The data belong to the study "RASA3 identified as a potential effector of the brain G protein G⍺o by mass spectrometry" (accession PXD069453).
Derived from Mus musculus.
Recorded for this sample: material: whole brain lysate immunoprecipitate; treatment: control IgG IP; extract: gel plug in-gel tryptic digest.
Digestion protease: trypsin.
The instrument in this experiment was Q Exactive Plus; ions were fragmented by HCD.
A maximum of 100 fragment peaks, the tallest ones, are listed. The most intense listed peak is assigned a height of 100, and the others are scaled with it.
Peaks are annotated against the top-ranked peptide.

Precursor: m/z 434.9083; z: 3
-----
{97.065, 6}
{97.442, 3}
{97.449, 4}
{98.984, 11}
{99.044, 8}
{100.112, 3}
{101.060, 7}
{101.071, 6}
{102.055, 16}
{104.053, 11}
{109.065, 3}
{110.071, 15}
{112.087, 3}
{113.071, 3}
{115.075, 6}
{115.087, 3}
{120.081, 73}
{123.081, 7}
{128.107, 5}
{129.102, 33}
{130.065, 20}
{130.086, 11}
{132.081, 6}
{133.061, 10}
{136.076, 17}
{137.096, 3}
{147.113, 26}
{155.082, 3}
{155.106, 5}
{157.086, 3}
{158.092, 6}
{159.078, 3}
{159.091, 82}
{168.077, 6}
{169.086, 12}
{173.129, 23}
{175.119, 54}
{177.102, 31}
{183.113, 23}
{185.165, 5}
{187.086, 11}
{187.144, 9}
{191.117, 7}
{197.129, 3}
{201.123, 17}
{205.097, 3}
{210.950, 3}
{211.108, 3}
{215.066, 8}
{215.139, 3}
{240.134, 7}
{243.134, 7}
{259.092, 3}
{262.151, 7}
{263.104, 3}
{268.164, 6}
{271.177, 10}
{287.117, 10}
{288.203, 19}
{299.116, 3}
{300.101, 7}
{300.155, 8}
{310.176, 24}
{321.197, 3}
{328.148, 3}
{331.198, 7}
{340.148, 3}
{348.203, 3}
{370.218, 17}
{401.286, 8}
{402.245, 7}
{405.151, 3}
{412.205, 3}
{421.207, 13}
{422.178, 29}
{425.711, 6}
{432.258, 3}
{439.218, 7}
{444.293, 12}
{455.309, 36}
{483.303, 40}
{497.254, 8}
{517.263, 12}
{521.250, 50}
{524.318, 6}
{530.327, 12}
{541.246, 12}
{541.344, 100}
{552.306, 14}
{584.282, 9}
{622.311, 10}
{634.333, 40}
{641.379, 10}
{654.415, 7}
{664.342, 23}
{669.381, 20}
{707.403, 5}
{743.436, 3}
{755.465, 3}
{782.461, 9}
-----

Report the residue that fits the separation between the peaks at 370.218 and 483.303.
With a residue mass of 113.084, leucine or isoleucine (L/I) matches the gap of 113.085.

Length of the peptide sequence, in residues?
It contains 10 residues.

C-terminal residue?
Arginine, R.

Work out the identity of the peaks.
  175.119 y1 +R
  262.151 y2 +S
  422.178 y3 +C(cam)
  521.250 y4 +V
  634.333 y5 +L
  370.218 b3 +RVN
  483.303 b4 +L
  669.381 b5 +W
  782.461 b6 +L
  158.092 y1-17
  405.151 y3-17
  120.081 b2-17^2
  177.102 b3-17^2
  455.309 a4
  112.087 R-17 immonium
  159.091 W immonium

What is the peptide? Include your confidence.
RVNLWLVC(cam)SR
How sure: 99%
Runners-up: none found

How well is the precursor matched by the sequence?
A theoretical m/z of 434.9082 puts the error at +0.3 ppm.

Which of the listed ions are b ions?
b3, b4, b5 and b6.

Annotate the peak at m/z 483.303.
For m/z 483.303, the assignment is b4: the first 4 residues (RVNL), charge 1+.

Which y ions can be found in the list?
y1, y2, y3, y4 and y5.